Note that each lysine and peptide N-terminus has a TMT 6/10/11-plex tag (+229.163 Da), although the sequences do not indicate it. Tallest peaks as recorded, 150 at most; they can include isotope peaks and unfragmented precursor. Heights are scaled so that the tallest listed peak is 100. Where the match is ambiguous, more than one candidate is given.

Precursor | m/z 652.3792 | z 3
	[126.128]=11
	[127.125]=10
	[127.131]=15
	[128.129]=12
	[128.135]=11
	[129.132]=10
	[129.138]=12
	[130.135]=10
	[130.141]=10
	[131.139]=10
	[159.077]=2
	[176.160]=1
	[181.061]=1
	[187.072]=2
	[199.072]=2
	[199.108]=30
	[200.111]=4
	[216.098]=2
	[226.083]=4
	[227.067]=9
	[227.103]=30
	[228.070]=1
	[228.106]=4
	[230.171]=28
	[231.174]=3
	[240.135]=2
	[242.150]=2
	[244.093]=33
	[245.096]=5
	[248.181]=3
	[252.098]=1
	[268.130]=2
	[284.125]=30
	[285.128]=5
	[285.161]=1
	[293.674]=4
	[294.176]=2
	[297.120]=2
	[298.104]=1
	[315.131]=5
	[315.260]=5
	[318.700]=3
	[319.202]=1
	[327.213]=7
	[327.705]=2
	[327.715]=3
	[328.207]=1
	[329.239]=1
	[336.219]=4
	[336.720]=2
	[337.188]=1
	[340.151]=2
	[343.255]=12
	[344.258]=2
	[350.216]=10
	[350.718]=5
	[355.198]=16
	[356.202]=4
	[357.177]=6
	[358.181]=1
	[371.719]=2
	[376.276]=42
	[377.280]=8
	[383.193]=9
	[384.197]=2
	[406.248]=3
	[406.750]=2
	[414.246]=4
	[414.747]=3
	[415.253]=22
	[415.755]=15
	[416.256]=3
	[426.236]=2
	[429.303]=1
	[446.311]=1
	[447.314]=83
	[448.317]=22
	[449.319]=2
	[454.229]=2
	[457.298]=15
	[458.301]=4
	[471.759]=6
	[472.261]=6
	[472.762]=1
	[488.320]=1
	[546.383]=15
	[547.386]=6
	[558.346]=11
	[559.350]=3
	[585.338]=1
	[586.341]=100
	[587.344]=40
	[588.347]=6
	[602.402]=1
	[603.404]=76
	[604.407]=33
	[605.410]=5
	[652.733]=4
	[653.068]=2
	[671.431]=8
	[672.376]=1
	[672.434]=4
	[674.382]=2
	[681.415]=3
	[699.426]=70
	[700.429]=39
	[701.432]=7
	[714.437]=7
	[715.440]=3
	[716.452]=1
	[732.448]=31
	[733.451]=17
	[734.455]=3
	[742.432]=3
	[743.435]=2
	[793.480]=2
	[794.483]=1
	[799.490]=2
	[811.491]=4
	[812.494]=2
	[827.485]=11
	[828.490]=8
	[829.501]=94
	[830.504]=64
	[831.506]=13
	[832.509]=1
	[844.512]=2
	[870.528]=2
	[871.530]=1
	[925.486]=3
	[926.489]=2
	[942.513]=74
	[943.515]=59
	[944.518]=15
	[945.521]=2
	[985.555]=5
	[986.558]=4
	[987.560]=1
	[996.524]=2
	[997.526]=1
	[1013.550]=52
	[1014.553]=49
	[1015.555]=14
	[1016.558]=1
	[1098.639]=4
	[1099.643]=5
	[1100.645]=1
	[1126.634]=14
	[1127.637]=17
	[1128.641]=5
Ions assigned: b3 at 586.341; y6 at 829.501; y2 at 447.314; y4 at 603.404; b6 at 942.513; b4 at 699.426; y6 M+1 at 830.504; b6 M+1 at 943.515; b7 at 1013.550; b7 M+1 at 1014.553; y1 at 376.276; b3 M+1 at 587.344; b4 M+1 at 700.429; internal NE at 244.093; y4 M+1 at 604.407; y5 at 732.448; internal PE-CO at 199.108; internal PE at 227.103; internal PEG at 284.125; intact tag at 230.171; y2 M+1 at 448.317; y6(2+) at 415.253; y5 M+1 at 733.451; b8 M+1 at 1127.637; y3 at 546.383; y6(2+) M+1 at 415.755; b6 M+2 at 944.518; reporter at 127.131; b2 at 457.298; b8 at 1126.634; b7 M+2 at 1015.555; y6 M+2 at 831.506; reporter at 128.129; b1 at 343.255; reporter at 129.138; b5 at 827.485; reporter at 128.135; reporter at 126.128; a3 at 558.346; reporter at 130.135; reporter at 129.132; reporter at 127.125; reporter at 130.141; reporter at 131.139; internal PEGV at 383.193; b5 M+1 at 828.490; y1 M+1 at 377.280; a4 at 671.431; b4 M+2 at 701.432; y5-H2O at 714.437; internal NEI at 357.177; y3 M+1 at 547.386; b3 M+2 at 588.347; a1 at 315.260; b8 M+2 at 1128.641; internal QDA at 315.131; internal PEG M+1 at 285.128; a8 M+1 at 1099.643; a7 at 985.555; internal NE M+1 at 245.096; y4 M+2 at 605.410; a8 at 1098.639; internal NE-H2O at 226.083; a7 M+1 at 986.558; internal PE M+1 at 228.106; y6-H2O at 811.491; a4 M+1 at 672.434; internal PE-CO M+1 at 200.111; b2 M+1 at 458.301; a3 M+1 at 559.350; y5-H2O M+1 at 715.440; y6(2+) M+2 at 416.256; b4-H2O at 681.415; b6-NH3 at 925.486; y6-H2O(2+) at 406.248; y5 M+2 at 734.455; intact tag M+1 at 231.174; internal DA at 187.072; internal PEGV M+1 at 384.197; y2 M+2 at 449.319; b6-NH3 M+1 at 926.489; b1 M+1 at 344.258; y6-H2O M+1 at 812.494; internal NE-CO at 216.098; y6-H2O(2+) M+1 at 406.750; internal IQ at 242.150; a5 at 799.490; internal PEGVA at 454.229; b7-NH3 at 996.524; b6 M+3 at 945.521; internal DA-CO at 159.077; a2 at 429.303; a8 M+2 at 1100.645; b7 M+3 at 1016.558; b7-NH3 M+1 at 997.526; y6 M+3 at 832.509; a7 M+2 at 987.560; internal NEI M+1 at 358.181
Peptide call: INEIQDALPEGVAK
Confidence in the match: 99%
Modified residues: only the fixed ones
Formula: C81[13C]8H149N19[15N]2O27
Error: +0.9 ppm
Source protein: Muscle-specific protein 300 kDa (Msp300, M9MRD1)
Protein positions: 4326-4339
Taxon: Drosophila melanogaster
Precursor neutral mass: 1954.116 Da
Stretches of unproven order: none

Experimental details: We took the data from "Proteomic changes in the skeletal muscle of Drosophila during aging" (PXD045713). The sample was sourced from Drosophila melanogaster. Conditions of this sample: run type: fraction series; strain: w1118; material: thorax (skeletal muscle), male; mixed conditions: age 1 week and 8 weeks; fraction: 15. Proteolysis: trypsin. The mass spectrometer used was Orbitrap Fusion, with HCD as the fragmentation method.